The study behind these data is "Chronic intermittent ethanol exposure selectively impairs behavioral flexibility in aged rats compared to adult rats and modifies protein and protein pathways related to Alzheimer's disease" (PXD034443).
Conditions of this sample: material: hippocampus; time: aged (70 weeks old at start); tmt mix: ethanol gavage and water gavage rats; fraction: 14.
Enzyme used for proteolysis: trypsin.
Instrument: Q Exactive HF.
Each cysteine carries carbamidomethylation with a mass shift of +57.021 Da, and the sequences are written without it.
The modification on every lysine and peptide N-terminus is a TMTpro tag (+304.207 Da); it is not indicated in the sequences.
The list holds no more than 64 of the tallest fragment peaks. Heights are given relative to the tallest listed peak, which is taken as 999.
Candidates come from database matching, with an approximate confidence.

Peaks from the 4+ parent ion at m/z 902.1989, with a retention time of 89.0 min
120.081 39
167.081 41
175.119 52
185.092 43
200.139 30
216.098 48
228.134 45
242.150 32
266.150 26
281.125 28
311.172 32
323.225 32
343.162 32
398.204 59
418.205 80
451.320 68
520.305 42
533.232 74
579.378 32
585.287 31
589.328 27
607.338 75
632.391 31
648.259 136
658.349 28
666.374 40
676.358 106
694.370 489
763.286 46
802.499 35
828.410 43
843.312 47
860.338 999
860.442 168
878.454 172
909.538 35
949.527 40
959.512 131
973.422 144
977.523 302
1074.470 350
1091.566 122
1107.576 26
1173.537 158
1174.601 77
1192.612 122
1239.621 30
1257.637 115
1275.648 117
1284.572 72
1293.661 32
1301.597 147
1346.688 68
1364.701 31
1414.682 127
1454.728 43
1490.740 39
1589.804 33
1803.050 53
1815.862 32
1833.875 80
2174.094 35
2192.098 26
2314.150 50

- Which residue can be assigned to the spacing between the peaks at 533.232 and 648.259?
  Gap 115.027: aspartate (D), residue mass 115.027.

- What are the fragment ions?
  y1	175.119
y3	418.205
y4	533.232
y5	648.259
y6	763.286
y7	860.338
y8	973.422
y9	1074.470
y10	1173.537
y11	1301.597
y12	1414.682
b2	520.305
b3	607.338
b4	694.370
b6	878.454
b7	977.523
b8	1091.566
b9	1192.612
b10	1293.661
b11	1364.701
b19	2192.098
y7-NH3	843.312
y11-NH3	1284.572
b3-H2O	589.328
b4-H2O	676.358
b6-H2O	860.442
b7-H2O	959.512
b9-H2O	1174.601
b10-H2O	1275.648
b11-H2O	1346.688
b13-H2O	1490.740
b14-H2O	1589.804
b16-H2O	1833.875
b19-H2O	2174.094
a4	666.374
a7	949.527
int. SP-H2O	167.081
int. SP	185.092
int. LN-CO	200.139
int. NT	216.098
int. LN	228.134
int. IQ	242.150
int. DLN	343.162
int. PSVN	398.204

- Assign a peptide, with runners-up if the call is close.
  TNSSPSVNTTASGVEDLNIIQVTIPDDDNER
Probability correct: 99%
Also possible: none found

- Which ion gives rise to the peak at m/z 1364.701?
  At m/z 1364.701: b11, corresponding to the first 11 residues (TNSSPSVNTTA), charge 1+.

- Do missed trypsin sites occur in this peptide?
  Missed cleavages: none.

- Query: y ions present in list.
  y1, y3, y4, y5, y6, y7, y8, y9, y10, y11 and y12.

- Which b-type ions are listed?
  b2, b3, b4, b6, b7, b8, b9, b10, b11 and b19.